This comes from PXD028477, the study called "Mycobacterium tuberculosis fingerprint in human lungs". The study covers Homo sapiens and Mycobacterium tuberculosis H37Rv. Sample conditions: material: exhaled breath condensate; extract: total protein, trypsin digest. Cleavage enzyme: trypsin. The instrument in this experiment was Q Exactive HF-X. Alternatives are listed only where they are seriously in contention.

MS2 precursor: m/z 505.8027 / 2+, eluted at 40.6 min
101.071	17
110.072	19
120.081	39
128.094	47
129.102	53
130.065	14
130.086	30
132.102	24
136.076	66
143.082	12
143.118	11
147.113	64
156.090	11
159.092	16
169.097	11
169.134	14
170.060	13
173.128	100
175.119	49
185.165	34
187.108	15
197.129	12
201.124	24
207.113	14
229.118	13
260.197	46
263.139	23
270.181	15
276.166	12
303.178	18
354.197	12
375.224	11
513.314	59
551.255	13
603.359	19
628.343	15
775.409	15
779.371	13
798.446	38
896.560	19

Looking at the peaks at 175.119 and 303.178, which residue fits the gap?
Difference 128.059, in line with glutamine (Q) (residue mass 128.059).

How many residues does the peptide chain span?
9 residues in total.

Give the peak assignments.
| m/z | ion |
|---|---|
| 175.119 | y_1 |
| 303.178 | y_2 |
| 513.314 | y_4 |
| 628.343 | y_5 |
| 798.446 | y_7 |
| 270.181 | b_3 |
| 185.165 | a_2 |
| 101.071 | Imm-Q |

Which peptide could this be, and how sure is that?
- VLGIDPIQR - 99%